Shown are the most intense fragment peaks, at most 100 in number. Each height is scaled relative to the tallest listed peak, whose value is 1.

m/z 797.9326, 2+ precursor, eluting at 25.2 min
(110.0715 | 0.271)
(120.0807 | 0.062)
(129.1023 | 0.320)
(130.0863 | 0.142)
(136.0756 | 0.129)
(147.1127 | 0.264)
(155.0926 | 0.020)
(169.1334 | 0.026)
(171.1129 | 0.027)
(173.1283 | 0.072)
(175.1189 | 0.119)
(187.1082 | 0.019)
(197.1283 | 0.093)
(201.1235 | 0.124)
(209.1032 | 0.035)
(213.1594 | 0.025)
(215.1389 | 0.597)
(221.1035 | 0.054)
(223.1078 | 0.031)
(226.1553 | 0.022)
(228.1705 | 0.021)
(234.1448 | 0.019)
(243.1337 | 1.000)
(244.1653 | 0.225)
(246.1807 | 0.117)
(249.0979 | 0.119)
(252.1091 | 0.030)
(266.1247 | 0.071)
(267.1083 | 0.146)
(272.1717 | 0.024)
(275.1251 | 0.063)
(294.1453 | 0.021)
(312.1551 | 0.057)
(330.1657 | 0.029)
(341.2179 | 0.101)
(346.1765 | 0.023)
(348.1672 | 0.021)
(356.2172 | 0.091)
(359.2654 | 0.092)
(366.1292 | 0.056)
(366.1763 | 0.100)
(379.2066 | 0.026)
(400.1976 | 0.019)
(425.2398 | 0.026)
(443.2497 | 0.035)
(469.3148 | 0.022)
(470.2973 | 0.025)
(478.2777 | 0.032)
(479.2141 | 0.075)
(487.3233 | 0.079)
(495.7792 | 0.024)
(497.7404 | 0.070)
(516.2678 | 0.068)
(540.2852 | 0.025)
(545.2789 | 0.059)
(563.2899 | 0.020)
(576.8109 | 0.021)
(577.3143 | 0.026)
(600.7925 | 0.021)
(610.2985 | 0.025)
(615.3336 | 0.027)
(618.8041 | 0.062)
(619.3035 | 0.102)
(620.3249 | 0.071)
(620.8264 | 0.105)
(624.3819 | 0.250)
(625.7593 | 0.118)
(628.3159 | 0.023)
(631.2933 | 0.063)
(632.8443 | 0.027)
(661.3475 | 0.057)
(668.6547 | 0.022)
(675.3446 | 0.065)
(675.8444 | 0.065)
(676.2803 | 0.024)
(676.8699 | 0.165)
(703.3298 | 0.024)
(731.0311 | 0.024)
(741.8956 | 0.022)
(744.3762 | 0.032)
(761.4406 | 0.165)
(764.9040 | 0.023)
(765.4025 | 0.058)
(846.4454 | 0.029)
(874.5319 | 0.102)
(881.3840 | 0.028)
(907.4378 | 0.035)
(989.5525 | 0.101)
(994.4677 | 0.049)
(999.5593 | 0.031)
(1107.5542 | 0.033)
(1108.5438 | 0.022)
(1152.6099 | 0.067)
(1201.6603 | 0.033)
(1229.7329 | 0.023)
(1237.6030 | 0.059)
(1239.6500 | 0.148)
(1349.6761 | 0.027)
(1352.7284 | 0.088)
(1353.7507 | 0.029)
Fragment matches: {"y1 +K": 147.1127, "y2 +V": 246.1807, "y3 +L": 359.2654, "y4 +Q": 487.3233, "y5 +H": 624.3819, "y6 +H": 761.4406, "y7 +I": 874.5319, "y8 +D": 989.5525, "y9 +Y": 1152.6099, "y9²⁺": 576.8109, "y10 +S": 1239.6500, "y10²⁺": 620.3249, "y11 +L": 1352.7284, "y11²⁺": 676.8699, "b2 +LE": 243.1337, "b3 +L": 356.2172, "b4 +S": 443.2497, "b9": 1108.5438, "b10²⁺ +Q": 618.8041, "b11 +L": 1349.6761, "b11²⁺": 675.3446, "y1-H2O": 129.1023, "y1-NH3": 130.0863, "y2-H2O": 228.1705, "y4-H2O": 469.3148, "y4-NH3": 470.2973, "b4-H2O": 425.2398, "b6-H2O": 703.3298, "a2": 215.1389, "int. LS-CO": 173.1283, "int. LS": 201.1235, "int. LV": 213.1594, "int. HQ": 266.1247, "int. HH": 275.1251, "int. ELS-H2O": 312.1551, "int. ELS": 330.1657, "int. QLV": 341.2179, "int. SYD": 366.1292, "int. DIH": 366.1763, "int. HQL": 379.2066, "int. HQLV": 478.2777, "int. LSYD": 479.2141, "int. IHHQ": 516.2678, "H immonium": 110.0715, "Y immonium": 136.0756, "y9²⁺+i": 577.3143, "y10²⁺+i": 620.8264, "b11²⁺+i": 675.8444}
Proposed peptide: LELSYDIHHQLVK
Est. probability: 99%
Explained intensity: 71%; Bond coverage: 11 of 12; From protein: N-acetylneuraminic acid synthase (VSAL_I0169, B6EPC6); Taxon: Aliivibrio salmonicida; Order not shown by the fragments: L1-E2

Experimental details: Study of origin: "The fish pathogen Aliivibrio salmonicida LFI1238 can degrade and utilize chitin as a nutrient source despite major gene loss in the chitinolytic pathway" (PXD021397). Biological source: Aliivibrio salmonicida LFI1238. Digestion of the proteins employed trypsin. MS2 spectra: HCD, acquired on Q Exactive.